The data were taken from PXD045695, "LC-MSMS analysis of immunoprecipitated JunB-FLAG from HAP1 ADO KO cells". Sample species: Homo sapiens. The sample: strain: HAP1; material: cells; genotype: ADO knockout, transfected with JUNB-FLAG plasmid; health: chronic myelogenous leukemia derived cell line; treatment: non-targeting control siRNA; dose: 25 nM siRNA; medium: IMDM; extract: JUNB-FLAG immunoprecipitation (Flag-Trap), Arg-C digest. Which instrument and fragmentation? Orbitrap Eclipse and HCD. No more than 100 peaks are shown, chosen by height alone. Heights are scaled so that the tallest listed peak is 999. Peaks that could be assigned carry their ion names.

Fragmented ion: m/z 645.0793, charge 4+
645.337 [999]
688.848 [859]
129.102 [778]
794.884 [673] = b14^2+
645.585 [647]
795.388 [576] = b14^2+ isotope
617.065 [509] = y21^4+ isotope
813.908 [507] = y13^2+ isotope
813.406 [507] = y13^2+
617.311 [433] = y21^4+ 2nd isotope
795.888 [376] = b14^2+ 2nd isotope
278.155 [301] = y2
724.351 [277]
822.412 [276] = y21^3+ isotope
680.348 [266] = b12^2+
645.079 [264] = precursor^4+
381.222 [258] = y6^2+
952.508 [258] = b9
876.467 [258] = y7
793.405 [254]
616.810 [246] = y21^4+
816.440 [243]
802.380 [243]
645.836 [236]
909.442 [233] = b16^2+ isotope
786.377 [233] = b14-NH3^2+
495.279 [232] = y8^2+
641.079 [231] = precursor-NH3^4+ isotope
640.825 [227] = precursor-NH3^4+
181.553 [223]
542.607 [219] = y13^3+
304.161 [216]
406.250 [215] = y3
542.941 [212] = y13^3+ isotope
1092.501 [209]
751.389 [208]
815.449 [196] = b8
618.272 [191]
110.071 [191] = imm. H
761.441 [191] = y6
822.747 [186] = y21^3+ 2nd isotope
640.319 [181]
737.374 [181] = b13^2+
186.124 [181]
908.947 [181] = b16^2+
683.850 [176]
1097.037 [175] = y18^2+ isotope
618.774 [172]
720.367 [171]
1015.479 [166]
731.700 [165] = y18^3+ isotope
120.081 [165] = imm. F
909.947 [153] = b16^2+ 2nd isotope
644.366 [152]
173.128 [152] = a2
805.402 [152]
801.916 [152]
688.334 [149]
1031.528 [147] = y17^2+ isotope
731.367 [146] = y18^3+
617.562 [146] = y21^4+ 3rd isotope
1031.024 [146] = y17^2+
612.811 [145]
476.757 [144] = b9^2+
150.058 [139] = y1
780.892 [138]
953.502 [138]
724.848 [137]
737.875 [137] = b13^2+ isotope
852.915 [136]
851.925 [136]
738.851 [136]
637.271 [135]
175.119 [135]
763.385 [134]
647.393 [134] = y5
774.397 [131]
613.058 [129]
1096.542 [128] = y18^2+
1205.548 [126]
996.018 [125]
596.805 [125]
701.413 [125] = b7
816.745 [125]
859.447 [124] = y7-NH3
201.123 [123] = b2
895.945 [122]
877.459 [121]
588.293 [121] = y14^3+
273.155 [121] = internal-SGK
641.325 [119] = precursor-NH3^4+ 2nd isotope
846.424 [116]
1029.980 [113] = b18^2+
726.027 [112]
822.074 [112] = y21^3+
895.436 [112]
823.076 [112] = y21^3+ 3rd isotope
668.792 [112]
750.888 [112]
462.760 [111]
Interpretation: ISGKMALNHPYFNDLDNQIKKM
Reliability: high, 99%
Formula: C114H181N31O33S2 | Precursor error: +0.1 ppm | Share of listed intensity explained: 53% | From protein: Cyclin-dependent kinase 1 (CDK1, P06493) | Protein positions: 276-297 | Species: Homo sapiens | Residues the ladder does not order: G3-K4, A6-L7, P10-F12